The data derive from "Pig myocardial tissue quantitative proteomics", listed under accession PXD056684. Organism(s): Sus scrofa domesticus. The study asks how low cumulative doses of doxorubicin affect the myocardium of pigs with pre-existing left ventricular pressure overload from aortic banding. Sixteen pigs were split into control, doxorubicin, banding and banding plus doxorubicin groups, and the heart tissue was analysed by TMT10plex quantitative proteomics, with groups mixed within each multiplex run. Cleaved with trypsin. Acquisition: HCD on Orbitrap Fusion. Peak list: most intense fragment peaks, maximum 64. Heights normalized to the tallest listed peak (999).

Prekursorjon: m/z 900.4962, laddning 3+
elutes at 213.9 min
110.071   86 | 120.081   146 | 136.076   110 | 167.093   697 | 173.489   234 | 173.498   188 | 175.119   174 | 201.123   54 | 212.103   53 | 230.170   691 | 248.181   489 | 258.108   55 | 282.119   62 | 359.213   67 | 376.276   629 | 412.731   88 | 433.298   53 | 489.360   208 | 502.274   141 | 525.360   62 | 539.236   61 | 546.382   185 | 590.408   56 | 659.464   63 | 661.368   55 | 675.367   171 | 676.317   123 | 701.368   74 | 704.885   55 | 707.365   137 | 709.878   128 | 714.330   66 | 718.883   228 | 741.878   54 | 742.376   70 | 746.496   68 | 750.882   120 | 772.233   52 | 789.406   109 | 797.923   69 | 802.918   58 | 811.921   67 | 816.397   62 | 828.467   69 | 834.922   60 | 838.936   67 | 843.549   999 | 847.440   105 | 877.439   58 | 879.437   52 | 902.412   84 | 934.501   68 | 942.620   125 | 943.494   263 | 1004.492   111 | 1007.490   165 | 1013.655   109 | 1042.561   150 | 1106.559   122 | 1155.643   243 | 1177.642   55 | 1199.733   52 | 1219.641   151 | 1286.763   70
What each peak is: 376.276: y1 | 489.360: y2 | 546.382: y3 | 659.464: y4 | 746.496: y5 | 843.549: y6 | 942.620: y7 | 1013.655: y8 | 1199.733: y9 | 1286.763: y10 | 1007.490: b7 | 1106.559: b8 | 1219.641: b9 | 707.365: b10^2 | 750.882: b11^2 | 879.437: b13^2 | 525.360: b3-CH4SO | 828.467: b6-CH4SO | 943.494: b7-CH4SO | 1042.561: b8-CH4SO | 1155.643: b9-CH4SO | 741.878: b11-H2O^2 | 834.922: b12-H2O^2 | 539.236: internal H(cam)SWA | 110.071: immonium H | 230.170: intact tag | 742.376: b11-H2O^2 iso1
Peptide call: (tmt)-M(ox)LVSSEDVLH(cam)SWAVPSLGLK(tmt)
Probability correct: 90%
Alternative assignments: none in contention
Mods: a TMT 6/10/11-plex tag on the N-terminus, oxidation on M1, carbamidomethylation on H10 and a TMT 6/10/11-plex tag on K20
Molecular formula: C116[13C]8H201N27[15N]2O35S
Theoretical neutral mass: 2698.4770 Da
Share of listed intensity explained: 53%
Backbone bonds with an ion: 13 of 19
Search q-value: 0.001
Precursor neutral mass: 2698.467 Da